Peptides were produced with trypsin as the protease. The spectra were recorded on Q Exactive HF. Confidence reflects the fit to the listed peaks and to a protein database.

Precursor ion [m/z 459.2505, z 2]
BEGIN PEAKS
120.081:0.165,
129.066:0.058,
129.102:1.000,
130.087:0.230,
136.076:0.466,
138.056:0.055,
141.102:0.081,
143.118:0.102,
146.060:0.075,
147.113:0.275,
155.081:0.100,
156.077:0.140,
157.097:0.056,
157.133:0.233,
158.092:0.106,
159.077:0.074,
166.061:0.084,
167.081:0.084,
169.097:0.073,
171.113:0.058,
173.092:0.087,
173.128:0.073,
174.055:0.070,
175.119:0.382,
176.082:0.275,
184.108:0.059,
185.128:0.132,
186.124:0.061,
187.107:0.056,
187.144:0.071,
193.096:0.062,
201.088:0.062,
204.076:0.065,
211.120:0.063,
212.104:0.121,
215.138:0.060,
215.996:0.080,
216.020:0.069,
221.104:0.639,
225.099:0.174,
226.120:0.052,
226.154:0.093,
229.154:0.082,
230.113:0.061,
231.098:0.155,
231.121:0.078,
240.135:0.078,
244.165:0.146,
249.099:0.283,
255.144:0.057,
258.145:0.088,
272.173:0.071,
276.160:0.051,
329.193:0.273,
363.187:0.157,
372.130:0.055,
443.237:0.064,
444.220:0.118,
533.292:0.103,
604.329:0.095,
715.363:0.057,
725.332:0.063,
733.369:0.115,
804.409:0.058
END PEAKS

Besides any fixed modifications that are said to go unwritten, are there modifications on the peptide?
None to report.

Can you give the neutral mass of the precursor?
Mass (neutral) 916.486 Da, computed as (m/z − 1.00728) × 2.

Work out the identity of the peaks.
129.102 -> y1-18, 147.113 -> y1, 157.133 -> a2, 130.087 -> y1-17, 363.187 -> y3, 185.128 -> b2, 733.369 -> y7, 533.292 -> y5, 604.329 -> y6, 258.145 -> y2-18, 804.409 -> y8, 715.363 -> y7-18

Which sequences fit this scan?
LAEAGISEK (confidence 99%)